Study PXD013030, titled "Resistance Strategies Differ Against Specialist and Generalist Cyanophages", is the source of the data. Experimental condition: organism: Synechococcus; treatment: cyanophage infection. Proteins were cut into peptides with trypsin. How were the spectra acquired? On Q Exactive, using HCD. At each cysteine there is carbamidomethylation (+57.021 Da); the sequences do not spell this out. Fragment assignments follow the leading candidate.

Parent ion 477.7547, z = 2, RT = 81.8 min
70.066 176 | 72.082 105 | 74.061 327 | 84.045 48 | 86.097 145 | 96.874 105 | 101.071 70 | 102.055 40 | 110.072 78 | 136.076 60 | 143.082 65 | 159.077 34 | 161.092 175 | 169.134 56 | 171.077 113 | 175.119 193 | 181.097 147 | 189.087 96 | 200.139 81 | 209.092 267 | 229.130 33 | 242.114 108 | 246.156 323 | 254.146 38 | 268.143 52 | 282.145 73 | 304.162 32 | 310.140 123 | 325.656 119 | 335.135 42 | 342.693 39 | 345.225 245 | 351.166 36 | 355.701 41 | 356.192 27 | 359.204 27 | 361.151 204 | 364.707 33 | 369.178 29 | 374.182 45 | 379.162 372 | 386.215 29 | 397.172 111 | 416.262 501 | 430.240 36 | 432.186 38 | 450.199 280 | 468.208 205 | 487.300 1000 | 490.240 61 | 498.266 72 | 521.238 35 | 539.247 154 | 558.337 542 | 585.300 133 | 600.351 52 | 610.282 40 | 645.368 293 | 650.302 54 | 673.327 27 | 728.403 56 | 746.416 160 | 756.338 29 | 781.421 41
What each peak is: 175.119 y1+ +R, 246.156 y2+ +A, 345.225 y3+ +V, 416.262 y4+ +A, 487.300 y5+ +A, 558.337 y6+ +A, 645.368 y7+ +S, 746.416 y8+ +T, 209.092 b2+ +(pyro)-QP, 310.140 b3+ +T, 397.172 b4+ +S, 468.208 b5+ +A, 539.247 b6+ +A, 610.282 b7+ +A, 229.130 y2-NH3+, 728.403 y8-H2O+, 364.707 y8-H2O++, 379.162 b4-H2O+, 450.199 b5-H2O+, 521.238 b6-H2O+, 84.045 a1+, 181.097 a2+, 282.145 a3+, 369.178 a4+, 143.082 internal AA, 159.077 internal SA, 161.092 internal TS-CO, 171.077 internal TS-H2O, 189.087 internal TS, 70.066 Imm-P, 72.082 Imm-V, 74.061 Imm-T, 101.071 Imm-Q
Putative peptide: (pyro)-QPTSAAAVAR
Assignment confidence: 0.99
Other contenders: -
PTMs: cyclisation to pyroglutamate on the N-terminus
Molecular formula: C40H67N13O14
Backbone bonds with an ion: 8 of 9
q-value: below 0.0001
Neutral mass: 953.495 Da